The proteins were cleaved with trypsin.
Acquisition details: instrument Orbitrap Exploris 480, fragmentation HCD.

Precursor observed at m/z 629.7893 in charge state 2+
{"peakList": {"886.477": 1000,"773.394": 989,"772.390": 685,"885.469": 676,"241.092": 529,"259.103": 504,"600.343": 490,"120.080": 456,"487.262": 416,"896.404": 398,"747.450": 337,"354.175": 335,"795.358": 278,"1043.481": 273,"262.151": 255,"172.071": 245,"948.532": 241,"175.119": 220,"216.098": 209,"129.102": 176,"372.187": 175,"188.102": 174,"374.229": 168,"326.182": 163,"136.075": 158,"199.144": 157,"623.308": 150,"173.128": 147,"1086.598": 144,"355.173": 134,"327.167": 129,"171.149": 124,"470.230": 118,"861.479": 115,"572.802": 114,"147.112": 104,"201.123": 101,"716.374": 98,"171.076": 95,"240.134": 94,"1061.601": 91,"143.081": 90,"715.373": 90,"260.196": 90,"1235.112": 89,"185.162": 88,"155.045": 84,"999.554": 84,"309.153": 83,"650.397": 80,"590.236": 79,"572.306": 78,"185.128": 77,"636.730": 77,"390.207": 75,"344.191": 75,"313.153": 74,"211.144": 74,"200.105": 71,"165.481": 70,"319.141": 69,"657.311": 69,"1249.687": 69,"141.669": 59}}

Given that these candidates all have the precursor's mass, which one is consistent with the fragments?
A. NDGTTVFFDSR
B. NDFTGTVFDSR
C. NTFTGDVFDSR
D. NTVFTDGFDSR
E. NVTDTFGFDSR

NTFTGDVFDSR, listed as C. Ion types: b and y; matched: 2 for A, 3 for B, 7 for C, 4 for D and 2 for E.

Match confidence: confident, 99%
Labelled peaks: 175.119 [y(1)], 262.151 [y(2)], 623.308 [y(5)], 795.358 [y(7)], 896.404 [y(8)], 1043.481 [y(9)], 216.098 [b(2)], 188.102 [a(2)], 120.080 [imm(F)]